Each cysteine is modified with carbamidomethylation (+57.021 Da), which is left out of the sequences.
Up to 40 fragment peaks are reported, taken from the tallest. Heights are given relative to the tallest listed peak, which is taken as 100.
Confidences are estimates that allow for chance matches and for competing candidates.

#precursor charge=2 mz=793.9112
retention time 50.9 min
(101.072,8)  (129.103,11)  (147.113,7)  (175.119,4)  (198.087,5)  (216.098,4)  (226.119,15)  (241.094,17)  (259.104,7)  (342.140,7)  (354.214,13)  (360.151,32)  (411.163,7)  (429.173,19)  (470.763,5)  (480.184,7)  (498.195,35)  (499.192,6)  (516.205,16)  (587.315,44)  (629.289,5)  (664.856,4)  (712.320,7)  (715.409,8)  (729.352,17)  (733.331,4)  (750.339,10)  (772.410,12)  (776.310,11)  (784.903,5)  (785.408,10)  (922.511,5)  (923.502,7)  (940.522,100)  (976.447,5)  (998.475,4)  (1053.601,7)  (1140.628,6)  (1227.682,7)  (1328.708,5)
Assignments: 147.113 [y(1)]; 587.315 [y(5)]; 715.409 [y(6)]; 940.522 [y(8)]; 470.763 [y(8)++]; 1053.601 [y(9)]; 1140.628 [y(10)]; 1227.682 [y(11)]; 1328.708 [y(12)]; 664.856 [y(12)++]; 259.104 [b(2)]; 360.151 [b(3)]; 129.103 [y(1)-H2O]; 922.511 [y(8)-H2O]; 923.502 [y(8)-NH3]; 241.094 [b(2)-H2O]; 342.140 [b(3)-H2O]; 429.173 [b(4)-H2O]; 516.205 [b(5)-H2O]; 629.289 [b(6)-H2O]; 784.903 [parent-H2O++]; 785.408 [parent-NH3++]; 198.087 [int(TN-H2O)]; 216.098 [int(TN)]; 226.119 [int(PQ)]; 354.214 [int(PQK)]; 101.072 [Q immonium]
Ranking:
1. [Carbamyl]-SQTSSIPQKPQTNK (near certain, 99%)
Chemical formula: C65H111N21O25
Precursor mass error: +1.2 ppm
Matched intensity: 75%
Cleavages seen: 8 of 13
Protein's organism: Homo sapiens
Neutral mass: 1585.808 Da
Order not fixed by the main ion series: S1-Q2, P7-Q8, P10-N13

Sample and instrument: Species sampled: Homo sapiens. Sample details: material: cell line; strain: KURAMOCHI. Peptides were produced with trypsin as the protease. Fragmentation by HCD.